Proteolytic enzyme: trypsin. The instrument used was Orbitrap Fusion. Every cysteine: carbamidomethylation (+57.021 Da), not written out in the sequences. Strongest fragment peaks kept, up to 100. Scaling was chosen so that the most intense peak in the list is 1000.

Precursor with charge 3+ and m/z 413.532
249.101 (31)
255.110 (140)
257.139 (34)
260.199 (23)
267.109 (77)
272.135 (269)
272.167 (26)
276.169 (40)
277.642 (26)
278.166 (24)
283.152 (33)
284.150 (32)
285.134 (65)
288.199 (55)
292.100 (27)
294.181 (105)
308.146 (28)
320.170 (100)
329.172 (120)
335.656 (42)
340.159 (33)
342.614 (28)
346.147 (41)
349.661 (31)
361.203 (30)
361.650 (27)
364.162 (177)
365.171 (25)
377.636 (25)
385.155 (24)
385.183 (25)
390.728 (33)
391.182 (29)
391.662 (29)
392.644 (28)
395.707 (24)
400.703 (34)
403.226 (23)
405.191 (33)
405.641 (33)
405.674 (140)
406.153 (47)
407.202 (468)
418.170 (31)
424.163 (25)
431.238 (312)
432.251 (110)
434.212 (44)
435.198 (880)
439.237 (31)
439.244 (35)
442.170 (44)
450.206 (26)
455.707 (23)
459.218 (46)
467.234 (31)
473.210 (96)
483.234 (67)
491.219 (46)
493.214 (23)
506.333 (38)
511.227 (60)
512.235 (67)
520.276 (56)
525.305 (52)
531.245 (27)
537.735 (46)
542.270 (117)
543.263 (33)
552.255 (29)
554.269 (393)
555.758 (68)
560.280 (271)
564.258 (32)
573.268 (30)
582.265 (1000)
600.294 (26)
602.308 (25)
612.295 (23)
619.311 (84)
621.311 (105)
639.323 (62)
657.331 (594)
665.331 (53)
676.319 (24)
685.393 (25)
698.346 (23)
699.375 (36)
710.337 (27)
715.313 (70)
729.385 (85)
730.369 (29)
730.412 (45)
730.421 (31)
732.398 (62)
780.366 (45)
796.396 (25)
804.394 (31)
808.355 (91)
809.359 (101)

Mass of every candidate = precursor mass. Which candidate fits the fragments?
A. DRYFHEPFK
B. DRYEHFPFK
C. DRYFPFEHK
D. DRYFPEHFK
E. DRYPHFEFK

DRYFPEHFK, choice D. Looking at matched b and y ions, we get 9 for A, 5 for B, 8 for C, 12 for D and 5 for E.

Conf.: 0.90
Assignments: 255.110 b2-NH3 | 257.139 internal-HF-CO | 267.109 internal-EH | 272.135 b2 | 276.169 y2-H2O | 285.134 internal-HF | 294.181 y2 | 320.170 y5-H2O++ | 329.172 y5++ | 340.159 b5++ | 346.147 internal-PEH-H2O | 364.162 internal-PEH | 407.202 a3 | 418.170 b3-NH3 | 431.238 y3 | 435.198 b3 | 467.234 internal-RYF | 473.210 b7++ | 511.227 internal-FPEH | 537.735 b8-H2O++ | 542.270 y4-H2O | 543.263 y4-NH3 | 554.269 a4 | 560.280 y4 | 564.258 b4-H2O | 582.265 b4 | 639.323 y5-H2O | 657.331 y5 | 780.366 a6 | 804.394 y6 | 808.355 b6